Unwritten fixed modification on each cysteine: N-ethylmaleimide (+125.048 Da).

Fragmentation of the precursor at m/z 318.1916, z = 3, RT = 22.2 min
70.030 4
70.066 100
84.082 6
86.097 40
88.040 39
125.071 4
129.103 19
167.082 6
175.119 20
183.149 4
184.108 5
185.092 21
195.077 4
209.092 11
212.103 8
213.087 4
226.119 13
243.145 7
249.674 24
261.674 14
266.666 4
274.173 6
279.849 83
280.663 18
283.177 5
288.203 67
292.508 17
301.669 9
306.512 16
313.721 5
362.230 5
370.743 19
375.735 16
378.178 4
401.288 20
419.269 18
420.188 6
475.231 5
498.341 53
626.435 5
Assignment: DPNKPIIR (0.99)
Elemental formula: C42H73N13O12
Share of listed intensity explained: 75%
Bond coverage: 7 of 7
Protein: Eukaryotic translation initiation factor 3 subunit D-1 (eIF3d1, Q9VCK0)
Location: 518-525
Fragment assignments:
* 70.07 = imm. P
* 84.08 = imm. K-NH3
* 86.10 = imm. L/I
* 88.04 = a1+
* 175.12 = y1+
* 184.11 = int PN-CO
* 185.09 = a2+
* 195.08 = b2-H2O+
* 212.10 = int PN
* 213.09 = b2+
* 243.15 = int NK
* 249.67 = y4++
* 279.85 = y7+++
* 288.20 = y2+
* 313.72 = y5++
* 362.23 = y6-NH3++
* 370.74 = y6++
* 401.29 = y3+
* 419.27 = y7++
* 498.34 = y4+
* 626.44 = y5+

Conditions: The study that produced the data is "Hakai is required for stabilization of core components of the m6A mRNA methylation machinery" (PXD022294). Biological source: Drosophila melanogaster. Experimental condition: strain: S2R+; material: cells; silac mix: Hakai knockdown (heavy) vs lacZ control knockdown (light), forward. Proteolysis was carried out with trypsin. Run on Q Exactive Plus, fragmented with HCD.